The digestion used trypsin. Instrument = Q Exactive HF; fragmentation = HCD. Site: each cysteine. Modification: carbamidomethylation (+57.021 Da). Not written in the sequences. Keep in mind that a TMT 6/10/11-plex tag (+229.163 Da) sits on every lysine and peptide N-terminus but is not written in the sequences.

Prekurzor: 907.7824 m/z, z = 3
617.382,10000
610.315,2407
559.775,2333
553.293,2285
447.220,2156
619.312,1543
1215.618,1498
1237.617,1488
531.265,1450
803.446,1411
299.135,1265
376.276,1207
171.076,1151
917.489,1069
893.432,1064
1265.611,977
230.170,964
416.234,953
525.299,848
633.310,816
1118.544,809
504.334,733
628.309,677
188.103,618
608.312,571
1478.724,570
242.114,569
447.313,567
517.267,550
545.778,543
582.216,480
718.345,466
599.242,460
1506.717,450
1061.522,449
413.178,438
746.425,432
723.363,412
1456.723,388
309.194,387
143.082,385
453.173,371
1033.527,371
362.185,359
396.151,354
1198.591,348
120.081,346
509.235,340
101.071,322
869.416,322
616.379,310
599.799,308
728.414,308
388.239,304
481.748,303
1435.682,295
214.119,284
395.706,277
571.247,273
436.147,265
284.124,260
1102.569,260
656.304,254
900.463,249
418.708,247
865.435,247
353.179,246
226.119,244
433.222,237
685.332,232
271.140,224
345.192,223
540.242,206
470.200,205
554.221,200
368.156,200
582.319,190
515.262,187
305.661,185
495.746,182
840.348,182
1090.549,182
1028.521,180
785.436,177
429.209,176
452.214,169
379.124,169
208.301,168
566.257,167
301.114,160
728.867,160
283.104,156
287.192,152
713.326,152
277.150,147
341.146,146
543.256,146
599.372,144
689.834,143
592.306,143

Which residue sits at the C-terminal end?
Lysine (K)

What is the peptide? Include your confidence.
  GEHGP[Oxidation]P[Oxidation]GPAGFP[Oxidation]GAP[Oxidation]GQNGEP[Oxidation]GAK [high, 90%]

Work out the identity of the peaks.
* 617.382 = y4
* 610.315 = b4
* 559.775 = b10^2
* 553.293 = b3
* 447.220 = b7^2
* 1215.618 = y10
* 1237.617 = a11
* 531.265 = b9^2
* 803.446 = y6
* 299.135 = int. P[Oxidation]GQ
* 376.276 = y1
* 171.076 = int. GP[Oxidation]
* 917.489 = y7
* 893.432 = b7
* 1265.611 = b11
* 230.170 = whole tag
* 416.234 = b2
* 525.299 = a3
* 633.310 = b11^2
* 1118.544 = b10
* 504.334 = y3
* 608.312 = y10^2
* 1478.724 = a14
* 242.114 = int. P[Oxidation]GA
* 447.313 = y2
* 718.345 = b13^2
* 599.242 = int. P[Oxidation]GQNGE
* 1506.717 = b14
* 1061.522 = b9
* 413.178 = int. P[Oxidation]GQN
* 746.425 = y5
* 723.363 = b5
* 1456.723 = y13
* 309.194 = y4^2
* 143.082 = int. GP[Oxidation]-28
* 1033.527 = a9
* 362.185 = b5^2
* 1198.591 = y10-17
* 120.081 = imm. F
* 509.235 = int. P[Oxidation]P[Oxidation]GPAG
* 101.071 = imm. Q
* 599.799 = y10-17^2
* 728.414 = y5-18
* 388.239 = a2
* 1435.682 = b13
* 284.124 = int. GP[Oxidation]P[Oxidation]
* 1102.569 = y9
* 900.463 = y7-17
* 418.708 = b6^2
* 865.435 = a7
* 353.179 = b5-18^2
* 226.119 = int. GPA
* 540.242 = int. P[Oxidation]GAP[Oxidation]GQ
* 470.200 = int. P[Oxidation]GQNG
* 582.319 = a4
* 305.661 = b4^2
* 495.746 = b8^2
* 1090.549 = a10
* 1028.521 = y8-17
* 785.436 = y6-18
* 452.214 = int. P[Oxidation]P[Oxidation]GPA
* 301.114 = int. NGE
* 728.867 = y13^2
* 283.104 = int. NGE-18
* 287.192 = b1
* 277.150 = b3^2
* 341.146 = int. GP[Oxidation]P[Oxidation]G
* 543.256 = int. P[Oxidation]GPAGF
* 599.372 = y4-18
* 689.834 = b12^2
* 592.306 = b4-18

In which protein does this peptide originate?
Collagen alpha-1(III) chain (Col3a1, P08121), residues 800 to 823.